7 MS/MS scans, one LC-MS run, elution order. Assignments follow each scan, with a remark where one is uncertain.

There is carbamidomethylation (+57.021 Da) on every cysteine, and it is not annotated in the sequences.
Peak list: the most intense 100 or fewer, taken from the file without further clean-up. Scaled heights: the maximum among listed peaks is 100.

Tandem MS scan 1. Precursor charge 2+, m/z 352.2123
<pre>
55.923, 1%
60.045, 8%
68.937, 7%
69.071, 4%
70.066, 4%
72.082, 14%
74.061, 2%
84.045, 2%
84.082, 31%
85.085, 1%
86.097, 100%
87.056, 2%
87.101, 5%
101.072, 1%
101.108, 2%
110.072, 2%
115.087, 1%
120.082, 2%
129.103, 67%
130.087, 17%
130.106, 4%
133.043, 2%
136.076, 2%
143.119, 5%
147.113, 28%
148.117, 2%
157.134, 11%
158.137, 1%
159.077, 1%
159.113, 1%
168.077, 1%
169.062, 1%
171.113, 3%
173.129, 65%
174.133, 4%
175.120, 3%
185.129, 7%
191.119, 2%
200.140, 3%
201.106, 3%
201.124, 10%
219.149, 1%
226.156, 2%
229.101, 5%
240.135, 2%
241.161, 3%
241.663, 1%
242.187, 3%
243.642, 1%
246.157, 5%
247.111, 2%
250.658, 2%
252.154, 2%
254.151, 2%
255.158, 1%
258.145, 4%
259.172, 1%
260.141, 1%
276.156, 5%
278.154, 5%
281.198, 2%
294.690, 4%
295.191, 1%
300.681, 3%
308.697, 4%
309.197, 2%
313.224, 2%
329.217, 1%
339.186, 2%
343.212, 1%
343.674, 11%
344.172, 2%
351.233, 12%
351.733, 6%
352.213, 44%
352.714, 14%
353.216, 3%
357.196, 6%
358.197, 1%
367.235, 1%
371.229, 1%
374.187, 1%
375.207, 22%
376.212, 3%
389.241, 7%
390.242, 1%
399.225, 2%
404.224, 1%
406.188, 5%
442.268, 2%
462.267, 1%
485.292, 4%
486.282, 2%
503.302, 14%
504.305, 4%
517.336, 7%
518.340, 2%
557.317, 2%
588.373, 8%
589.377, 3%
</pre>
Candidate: no reliable match

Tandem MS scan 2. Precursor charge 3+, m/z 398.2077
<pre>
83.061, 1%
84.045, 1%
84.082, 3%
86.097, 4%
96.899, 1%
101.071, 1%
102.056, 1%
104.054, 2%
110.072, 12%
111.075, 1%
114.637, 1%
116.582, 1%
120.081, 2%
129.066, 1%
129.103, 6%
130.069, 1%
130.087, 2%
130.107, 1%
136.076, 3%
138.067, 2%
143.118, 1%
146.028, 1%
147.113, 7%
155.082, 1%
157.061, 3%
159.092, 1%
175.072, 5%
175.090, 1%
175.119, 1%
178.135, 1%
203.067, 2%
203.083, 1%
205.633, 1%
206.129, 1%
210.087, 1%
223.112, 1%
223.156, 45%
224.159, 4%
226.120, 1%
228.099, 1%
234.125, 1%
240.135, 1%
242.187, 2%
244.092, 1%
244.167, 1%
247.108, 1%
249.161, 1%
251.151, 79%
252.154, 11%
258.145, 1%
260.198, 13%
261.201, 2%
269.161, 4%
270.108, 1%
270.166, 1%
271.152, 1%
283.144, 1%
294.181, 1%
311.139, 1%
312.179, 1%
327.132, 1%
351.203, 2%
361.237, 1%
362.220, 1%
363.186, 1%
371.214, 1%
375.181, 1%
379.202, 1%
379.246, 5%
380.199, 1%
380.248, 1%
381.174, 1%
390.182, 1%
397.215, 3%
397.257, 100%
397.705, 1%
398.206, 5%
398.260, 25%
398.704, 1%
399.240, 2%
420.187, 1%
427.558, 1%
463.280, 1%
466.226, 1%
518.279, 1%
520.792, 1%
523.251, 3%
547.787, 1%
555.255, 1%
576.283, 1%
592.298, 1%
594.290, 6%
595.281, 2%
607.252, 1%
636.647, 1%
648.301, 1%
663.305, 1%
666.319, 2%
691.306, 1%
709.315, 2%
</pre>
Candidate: unknown

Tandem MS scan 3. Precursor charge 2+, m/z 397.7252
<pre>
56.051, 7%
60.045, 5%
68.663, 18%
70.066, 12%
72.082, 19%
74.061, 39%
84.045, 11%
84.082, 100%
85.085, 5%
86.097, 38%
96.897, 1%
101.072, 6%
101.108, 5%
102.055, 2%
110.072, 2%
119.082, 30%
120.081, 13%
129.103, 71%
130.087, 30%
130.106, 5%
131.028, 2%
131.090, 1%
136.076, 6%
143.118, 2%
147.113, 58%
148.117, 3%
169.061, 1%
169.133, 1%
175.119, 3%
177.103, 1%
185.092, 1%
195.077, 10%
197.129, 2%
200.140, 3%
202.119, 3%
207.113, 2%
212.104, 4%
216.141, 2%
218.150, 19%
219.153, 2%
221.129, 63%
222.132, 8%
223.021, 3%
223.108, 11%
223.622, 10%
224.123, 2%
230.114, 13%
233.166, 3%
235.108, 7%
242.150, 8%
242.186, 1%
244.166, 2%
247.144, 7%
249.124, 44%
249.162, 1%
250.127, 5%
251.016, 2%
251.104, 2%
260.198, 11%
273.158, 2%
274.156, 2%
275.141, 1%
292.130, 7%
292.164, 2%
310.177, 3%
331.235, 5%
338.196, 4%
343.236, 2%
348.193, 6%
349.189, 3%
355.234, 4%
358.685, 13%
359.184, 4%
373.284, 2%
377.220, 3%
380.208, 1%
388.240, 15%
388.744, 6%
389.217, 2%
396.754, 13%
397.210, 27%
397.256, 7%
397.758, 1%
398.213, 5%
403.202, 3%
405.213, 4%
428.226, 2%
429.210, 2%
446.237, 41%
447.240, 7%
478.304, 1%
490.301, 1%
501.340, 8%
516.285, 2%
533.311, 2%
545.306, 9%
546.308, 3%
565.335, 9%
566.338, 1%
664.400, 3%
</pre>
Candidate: TQSFIAK
Confidence: 80%
Annotated peaks:
60.045	S immonium
74.061	a1
84.045	Q-NH3 immonium
84.082	K-NH3 immonium
85.085	K-NH3 immonium isotope
86.097	L/I immonium
101.072	Q immonium
101.108	K immonium
120.081	F immonium
129.103	y1-H2O
130.087	y1-NH3
130.106	y1-H2O isotope
131.090	y1-NH3 isotope
147.113	y1
148.117	y1 isotope
200.140	y2-H2O
202.119	a2
212.104	b2-H2O
218.150	y2
219.153	y2 isotope
230.114	b2
331.235	y3
338.196	y6-H2O++
348.193	internal SFI
478.304	y4
565.335	y5
566.338	y5 isotope

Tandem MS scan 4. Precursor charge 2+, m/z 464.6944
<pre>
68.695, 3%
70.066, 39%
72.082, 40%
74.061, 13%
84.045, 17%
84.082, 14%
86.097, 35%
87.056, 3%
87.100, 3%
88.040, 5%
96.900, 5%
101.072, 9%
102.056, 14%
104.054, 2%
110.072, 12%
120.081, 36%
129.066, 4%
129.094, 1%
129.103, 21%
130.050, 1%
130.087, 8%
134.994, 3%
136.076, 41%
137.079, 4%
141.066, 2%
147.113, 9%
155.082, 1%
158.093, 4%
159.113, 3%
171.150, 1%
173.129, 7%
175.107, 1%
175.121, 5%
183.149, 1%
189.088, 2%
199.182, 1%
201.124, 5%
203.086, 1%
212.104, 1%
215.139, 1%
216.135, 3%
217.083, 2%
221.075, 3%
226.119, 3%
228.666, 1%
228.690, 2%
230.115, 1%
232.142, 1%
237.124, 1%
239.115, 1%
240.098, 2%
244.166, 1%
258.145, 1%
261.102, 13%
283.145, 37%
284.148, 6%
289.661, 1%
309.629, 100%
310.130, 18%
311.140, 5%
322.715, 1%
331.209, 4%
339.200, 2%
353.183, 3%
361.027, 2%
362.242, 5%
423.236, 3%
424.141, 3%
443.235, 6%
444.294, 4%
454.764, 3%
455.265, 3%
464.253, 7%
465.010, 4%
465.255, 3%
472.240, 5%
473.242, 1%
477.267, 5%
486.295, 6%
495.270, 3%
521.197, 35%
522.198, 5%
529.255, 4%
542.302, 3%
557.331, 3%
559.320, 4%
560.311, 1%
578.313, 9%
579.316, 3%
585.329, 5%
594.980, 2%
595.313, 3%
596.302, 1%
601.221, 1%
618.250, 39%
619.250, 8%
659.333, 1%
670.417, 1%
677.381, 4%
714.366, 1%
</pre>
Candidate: unassigned
Several fragments fit a peptide of similar m/z: RTQGVSTTDLVGR (3+), giving y2 232.142, y3 331.209, b4 443.235, y4 444.294, b5 542.302, y5 559.320

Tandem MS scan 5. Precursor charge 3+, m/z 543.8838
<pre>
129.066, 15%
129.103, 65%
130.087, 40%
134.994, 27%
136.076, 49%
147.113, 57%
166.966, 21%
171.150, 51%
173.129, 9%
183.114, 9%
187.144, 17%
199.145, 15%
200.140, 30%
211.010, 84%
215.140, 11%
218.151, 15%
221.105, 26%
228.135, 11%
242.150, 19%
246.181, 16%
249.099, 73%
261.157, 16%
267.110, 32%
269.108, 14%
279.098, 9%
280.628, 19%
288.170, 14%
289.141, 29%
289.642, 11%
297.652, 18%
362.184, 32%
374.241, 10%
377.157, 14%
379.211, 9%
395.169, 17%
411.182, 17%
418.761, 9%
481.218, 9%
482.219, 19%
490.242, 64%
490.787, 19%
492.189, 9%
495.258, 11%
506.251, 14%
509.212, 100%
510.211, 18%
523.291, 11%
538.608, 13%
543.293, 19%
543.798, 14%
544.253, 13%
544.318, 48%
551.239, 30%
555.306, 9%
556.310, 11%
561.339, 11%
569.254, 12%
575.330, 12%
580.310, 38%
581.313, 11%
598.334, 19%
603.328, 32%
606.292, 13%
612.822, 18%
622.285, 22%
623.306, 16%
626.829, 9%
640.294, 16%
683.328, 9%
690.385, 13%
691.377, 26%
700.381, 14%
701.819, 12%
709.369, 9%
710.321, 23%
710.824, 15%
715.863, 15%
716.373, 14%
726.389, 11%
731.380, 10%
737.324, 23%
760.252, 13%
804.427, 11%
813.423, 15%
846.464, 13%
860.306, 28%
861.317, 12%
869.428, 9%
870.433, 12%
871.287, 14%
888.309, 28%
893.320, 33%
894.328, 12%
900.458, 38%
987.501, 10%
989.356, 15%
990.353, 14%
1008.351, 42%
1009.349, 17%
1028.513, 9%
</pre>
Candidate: none found

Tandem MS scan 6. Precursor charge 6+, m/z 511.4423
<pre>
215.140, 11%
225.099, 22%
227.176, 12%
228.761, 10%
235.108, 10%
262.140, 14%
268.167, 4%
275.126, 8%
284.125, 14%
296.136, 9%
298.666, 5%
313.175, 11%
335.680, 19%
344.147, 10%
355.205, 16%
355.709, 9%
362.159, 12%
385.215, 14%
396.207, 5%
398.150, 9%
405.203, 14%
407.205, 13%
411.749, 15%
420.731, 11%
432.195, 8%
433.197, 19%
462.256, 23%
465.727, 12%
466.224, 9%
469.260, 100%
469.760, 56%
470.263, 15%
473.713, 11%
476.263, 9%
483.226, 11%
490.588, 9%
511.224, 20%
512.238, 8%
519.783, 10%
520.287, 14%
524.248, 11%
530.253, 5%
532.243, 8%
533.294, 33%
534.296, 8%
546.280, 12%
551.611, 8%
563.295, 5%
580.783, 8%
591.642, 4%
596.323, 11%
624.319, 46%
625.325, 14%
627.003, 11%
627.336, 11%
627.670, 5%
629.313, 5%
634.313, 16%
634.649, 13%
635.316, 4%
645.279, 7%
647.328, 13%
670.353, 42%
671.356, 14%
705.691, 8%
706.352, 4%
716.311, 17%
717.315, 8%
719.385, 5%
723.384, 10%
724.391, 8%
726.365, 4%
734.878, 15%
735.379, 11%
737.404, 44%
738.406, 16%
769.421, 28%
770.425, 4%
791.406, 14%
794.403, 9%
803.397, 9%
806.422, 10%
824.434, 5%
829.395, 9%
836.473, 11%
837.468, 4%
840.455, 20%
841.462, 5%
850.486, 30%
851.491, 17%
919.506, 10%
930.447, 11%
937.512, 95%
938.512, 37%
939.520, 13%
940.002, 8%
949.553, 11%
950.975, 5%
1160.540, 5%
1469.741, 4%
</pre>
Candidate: unidentified

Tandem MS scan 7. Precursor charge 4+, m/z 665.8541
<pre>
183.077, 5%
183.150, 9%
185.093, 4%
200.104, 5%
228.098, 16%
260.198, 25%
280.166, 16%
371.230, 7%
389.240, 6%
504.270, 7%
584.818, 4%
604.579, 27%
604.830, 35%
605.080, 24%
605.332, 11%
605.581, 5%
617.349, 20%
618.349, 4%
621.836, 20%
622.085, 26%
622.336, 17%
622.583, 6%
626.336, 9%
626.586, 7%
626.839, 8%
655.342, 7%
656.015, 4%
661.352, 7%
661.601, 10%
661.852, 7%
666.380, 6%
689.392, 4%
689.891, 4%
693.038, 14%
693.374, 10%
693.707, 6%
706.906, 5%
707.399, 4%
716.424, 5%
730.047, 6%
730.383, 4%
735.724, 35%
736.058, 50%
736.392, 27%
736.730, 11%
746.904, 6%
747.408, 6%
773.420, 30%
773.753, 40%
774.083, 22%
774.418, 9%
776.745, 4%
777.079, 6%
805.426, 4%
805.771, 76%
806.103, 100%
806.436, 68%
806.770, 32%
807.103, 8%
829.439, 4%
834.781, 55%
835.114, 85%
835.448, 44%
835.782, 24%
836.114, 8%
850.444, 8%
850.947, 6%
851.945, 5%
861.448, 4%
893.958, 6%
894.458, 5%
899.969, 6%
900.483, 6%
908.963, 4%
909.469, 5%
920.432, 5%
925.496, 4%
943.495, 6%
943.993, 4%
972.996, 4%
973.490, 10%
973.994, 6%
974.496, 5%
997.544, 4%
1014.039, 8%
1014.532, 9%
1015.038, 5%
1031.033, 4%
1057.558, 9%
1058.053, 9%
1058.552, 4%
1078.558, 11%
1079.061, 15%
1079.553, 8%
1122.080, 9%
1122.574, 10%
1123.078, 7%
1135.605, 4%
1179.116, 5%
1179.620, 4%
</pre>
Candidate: unknown

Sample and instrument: Sample origin: Mus musculus. The study asks how the mRNA-binding protein CLUH organises mitochondrial metabolism in liver cells in response to nutrients. Label-free proteomics compared primary hepatocytes from liver-specific Cluh knockout mice and wild-type littermates, under basal glucose-rich medium and after 2 h of HBSS starvation. Sample conditions: material: primary hepatocytes; genotype: liver-specific Cluh knockout. Proteins were cut into peptides with trypsin. Fragmentation by HCD; spectra measured on Q Exactive.